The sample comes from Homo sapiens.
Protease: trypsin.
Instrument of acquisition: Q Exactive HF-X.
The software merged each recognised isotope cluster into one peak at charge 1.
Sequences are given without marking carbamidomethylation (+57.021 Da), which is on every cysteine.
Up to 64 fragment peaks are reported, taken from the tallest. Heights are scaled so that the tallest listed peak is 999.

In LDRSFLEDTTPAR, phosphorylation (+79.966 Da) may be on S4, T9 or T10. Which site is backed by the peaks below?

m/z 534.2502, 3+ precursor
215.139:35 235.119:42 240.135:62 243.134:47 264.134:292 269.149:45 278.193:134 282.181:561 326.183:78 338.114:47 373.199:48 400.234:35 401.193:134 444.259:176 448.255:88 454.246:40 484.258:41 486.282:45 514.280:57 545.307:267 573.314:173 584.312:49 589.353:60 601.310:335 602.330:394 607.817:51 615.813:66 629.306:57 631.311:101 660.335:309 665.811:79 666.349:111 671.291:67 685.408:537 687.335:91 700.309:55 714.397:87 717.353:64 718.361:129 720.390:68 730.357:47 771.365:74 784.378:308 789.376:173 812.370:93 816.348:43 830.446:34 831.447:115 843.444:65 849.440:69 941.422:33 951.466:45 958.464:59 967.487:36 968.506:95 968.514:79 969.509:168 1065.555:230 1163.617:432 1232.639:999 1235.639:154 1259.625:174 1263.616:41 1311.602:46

Ion evidence (y5+ at 545.307, y6+ at 660.335 and y7+ at 789.376) fits S4, not T9. S4 fits y4+ at 444.259, y5+ at 545.307 and y6+ at 660.335; the alternative, T10, fails to. The site turns out to be S4: LDRS[Phospho]FLEDTTPAR.

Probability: 99%
Ion assignments: 326.183: y3-NH3+ | 444.259: y4+ | 454.246: b4-H3PO4+ | 545.307: y5+ | 601.310: b5-H3PO4+ | 629.306: b11-H3PO4++ | 660.335: y6+ | 714.397: b6-H3PO4+ | 771.365: y7-H2O+ | 784.378: a6+ | 789.376: y7+ | 812.370: b6+ | 843.444: b7-H3PO4+ | 941.422: b7+ | 958.464: b8-H3PO4+